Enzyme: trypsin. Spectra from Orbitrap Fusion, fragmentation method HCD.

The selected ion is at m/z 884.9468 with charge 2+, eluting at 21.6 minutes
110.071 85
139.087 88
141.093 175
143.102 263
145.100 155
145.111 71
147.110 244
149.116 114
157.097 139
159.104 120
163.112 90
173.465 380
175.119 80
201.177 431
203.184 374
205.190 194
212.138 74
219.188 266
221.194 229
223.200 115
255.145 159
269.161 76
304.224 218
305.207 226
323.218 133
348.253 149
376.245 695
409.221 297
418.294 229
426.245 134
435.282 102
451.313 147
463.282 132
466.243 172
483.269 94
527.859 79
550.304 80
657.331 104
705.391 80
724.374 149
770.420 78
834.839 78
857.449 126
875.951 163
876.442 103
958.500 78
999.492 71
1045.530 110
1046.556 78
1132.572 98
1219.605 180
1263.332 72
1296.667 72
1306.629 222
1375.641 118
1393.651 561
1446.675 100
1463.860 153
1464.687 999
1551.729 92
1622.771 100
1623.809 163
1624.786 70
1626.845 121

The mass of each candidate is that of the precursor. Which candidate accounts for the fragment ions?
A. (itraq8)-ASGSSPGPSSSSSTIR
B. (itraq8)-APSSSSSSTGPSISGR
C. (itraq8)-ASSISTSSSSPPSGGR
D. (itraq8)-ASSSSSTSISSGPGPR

D. Series b and y, matched ions: 5 for A, 3 for B, 9 for C and 17 for D.

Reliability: almost certain
Annotation: 175.119 is y1, 426.245 is y4, 483.269 is y5, 657.331 is y7, 770.420 is y8, 857.449 is y9, 958.500 is y10, 1045.530 is y11, 1132.572 is y12, 1219.605 is y13, 1306.629 is y14, 1393.651 is y15, 376.245 is b1, 463.282 is b2, 550.304 is b3, 724.374 is b5, 999.492 is b8, 255.145 is y2-17, 409.221 is y4-17, 466.243 is y5-17, 1375.641 is y15-18, 348.253 is a1, 435.282 is a2, 875.951 is prec-18^2+, 876.442 is prec-17^2+